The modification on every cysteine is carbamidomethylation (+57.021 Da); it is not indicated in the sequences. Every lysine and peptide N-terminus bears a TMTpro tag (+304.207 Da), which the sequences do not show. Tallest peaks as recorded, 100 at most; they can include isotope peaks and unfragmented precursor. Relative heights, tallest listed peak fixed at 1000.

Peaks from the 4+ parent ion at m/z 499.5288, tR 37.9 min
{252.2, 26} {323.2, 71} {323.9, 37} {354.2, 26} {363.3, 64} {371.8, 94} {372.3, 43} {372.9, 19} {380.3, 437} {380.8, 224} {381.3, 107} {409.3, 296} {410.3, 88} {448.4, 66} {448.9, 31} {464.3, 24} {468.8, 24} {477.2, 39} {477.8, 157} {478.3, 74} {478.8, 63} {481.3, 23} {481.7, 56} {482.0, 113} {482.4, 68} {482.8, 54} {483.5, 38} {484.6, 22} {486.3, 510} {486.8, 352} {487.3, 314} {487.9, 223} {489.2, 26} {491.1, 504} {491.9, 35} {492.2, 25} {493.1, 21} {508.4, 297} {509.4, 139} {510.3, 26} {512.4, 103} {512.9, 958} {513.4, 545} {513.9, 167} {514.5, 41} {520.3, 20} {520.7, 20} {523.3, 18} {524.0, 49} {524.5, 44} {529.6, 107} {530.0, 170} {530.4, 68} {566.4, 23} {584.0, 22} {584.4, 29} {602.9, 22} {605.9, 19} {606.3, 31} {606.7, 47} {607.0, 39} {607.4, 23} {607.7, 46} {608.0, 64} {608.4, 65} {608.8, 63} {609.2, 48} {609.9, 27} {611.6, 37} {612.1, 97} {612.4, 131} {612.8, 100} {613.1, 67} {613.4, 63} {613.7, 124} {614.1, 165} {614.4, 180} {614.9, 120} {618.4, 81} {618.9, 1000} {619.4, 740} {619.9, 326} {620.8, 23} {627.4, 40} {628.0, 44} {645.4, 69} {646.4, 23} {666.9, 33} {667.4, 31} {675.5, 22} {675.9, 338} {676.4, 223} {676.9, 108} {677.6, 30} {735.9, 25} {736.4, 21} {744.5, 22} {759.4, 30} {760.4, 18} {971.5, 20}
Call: ASKEPDNHVYAR
Confidence: 0.99
Modified residues: only the fixed ones
Elemental formula: C75[13C]14H141N21[15N]4O26
Protein match: Glutathione hydrolase (LOC700936, A0A5F7ZVA7)
Position in protein: 24-35
Species: Macaca mulatta
Precursor neutral mass: 1994.086 Da
Order not fixed by the main ion series: A1-E4, P5-D6, Y10-R12
Annotated peaks:
380.3: y6++
409.3: y3
410.3: y3 M+1
486.3: y8++
508.4: y4
512.9: b4++
530.0: b9+++
618.9: b6++
645.4: y5
646.4: y5 M+1
675.9: b7++
759.4: y6
760.4: y6 M+1
971.5: y8

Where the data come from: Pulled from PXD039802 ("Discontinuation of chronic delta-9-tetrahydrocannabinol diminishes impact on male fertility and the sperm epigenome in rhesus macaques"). Biological source: Macaca mulatta. Sample details: run type: fraction series; material: seminal fluid; mixed conditions: pre-THC, moderate THC, heavy THC and post-discontinuation samples plus pooled reference. The enzyme used for digestion was trypsin. Acquired on Orbitrap Fusion. Low-resolution MS/MS; allow 0.5 m/z on fragment masses.